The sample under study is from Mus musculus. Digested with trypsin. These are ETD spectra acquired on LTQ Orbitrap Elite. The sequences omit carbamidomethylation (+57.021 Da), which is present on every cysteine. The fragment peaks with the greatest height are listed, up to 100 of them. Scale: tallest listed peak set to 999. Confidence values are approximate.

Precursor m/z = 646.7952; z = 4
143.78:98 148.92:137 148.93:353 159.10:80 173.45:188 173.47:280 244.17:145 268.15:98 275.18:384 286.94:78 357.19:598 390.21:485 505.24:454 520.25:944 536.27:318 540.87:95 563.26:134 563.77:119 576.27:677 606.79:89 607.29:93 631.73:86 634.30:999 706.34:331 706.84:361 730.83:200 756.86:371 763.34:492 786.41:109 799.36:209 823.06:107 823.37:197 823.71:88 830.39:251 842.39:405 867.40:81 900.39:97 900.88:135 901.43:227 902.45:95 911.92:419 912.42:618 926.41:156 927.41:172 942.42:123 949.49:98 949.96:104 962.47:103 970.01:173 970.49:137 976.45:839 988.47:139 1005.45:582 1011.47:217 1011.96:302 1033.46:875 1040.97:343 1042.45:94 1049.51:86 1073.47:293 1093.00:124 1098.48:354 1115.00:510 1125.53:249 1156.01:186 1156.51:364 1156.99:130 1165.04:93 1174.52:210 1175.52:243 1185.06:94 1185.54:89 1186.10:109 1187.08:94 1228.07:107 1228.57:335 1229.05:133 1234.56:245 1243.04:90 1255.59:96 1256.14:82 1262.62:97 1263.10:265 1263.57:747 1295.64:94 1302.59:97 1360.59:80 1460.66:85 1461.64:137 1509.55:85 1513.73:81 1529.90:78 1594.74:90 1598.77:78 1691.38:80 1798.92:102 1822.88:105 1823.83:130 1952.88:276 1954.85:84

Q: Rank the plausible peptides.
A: TRDDALPDSHSAQTFYENYEPK
Estimated confidence: high, 99%
Runners-up: nothing close

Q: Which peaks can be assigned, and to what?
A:
244.17	y2
275.18	c2
357.19	z3
390.21	c3
505.24	c4
520.25	z4
563.26	c10 2+
576.27	c5
606.79	c11 2+
607.29	c11 2+ isotope
634.30	z5
706.34	c13 2+
706.84	c13 2+ isotope
730.83	z12 2+
756.86	c14 2+
763.34	z6
786.41	c7
799.36	z13 2+
830.39	c15 2+
900.39	z15 2+
901.43	c8
911.92	c16 2+
912.42	c16 2+ isotope
926.41	z7
927.41	z7+H
942.42	y7
976.45	c17 2+
988.47	c9
1005.45	z17 2+
1033.46	c18 2+
1040.97	z18 2+
1073.47	z8
1098.48	z19 2+
1115.00	c19 2+
1125.53	c10
1156.01	z20 2+
1156.51	z20 2+ isotope
1174.52	z9
1175.52	z9 isotope
1302.59	z10
1460.66	z12